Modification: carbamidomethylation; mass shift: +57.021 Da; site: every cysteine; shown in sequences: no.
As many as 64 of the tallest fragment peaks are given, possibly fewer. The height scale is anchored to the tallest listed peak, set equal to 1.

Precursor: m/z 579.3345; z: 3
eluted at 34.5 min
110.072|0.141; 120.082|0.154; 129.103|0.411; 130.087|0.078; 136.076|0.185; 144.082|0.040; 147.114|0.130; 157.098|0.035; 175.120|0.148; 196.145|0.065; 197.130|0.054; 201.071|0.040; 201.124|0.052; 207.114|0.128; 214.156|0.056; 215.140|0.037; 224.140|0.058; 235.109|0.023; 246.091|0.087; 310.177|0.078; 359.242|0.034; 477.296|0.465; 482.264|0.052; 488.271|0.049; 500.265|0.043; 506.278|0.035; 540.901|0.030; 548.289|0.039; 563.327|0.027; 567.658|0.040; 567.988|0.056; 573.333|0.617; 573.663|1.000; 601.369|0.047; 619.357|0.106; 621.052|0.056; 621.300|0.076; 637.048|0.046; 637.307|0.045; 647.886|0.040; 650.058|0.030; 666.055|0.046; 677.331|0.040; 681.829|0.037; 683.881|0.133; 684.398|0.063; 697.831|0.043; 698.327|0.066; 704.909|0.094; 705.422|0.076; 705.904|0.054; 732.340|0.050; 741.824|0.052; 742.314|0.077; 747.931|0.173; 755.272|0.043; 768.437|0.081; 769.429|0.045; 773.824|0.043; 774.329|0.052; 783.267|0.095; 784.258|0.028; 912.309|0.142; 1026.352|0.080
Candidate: QLKEILARNFVNYK
Certainty: very likely
Modified residues: none
Molecular formula: C80H130N22O21
Precursor error: +2.1 ppm
Matched intensity: 52%
Cleavages seen: 6 of 13
From protein: E3 ubiquitin-protein ligase rififylin (RFFL, Q8WZ73)
Location: 257-270
Stretches of unproven order: Q1-L2, A7-N12
Interpreted peaks: immonium F 120.082; y1-H2O 129.103; y1-NH3 130.087; immonium Y 136.076; y1 147.114; a2 214.156; b2-H2O 224.140; y2 310.177; b4-NH3 482.264; y8 2+ 506.278; p-H2O 3+ 573.333; p-NH3 3+ 573.663; y10 2+ 619.357; b11-H2O 2+ 647.886; y11 2+ 683.881; b12-H2O 2+ 704.909; y12 2+ 747.931

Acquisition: The material is from Homo sapiens. Enzyme: trypsin. Spectra were acquired by HCD fragmentation.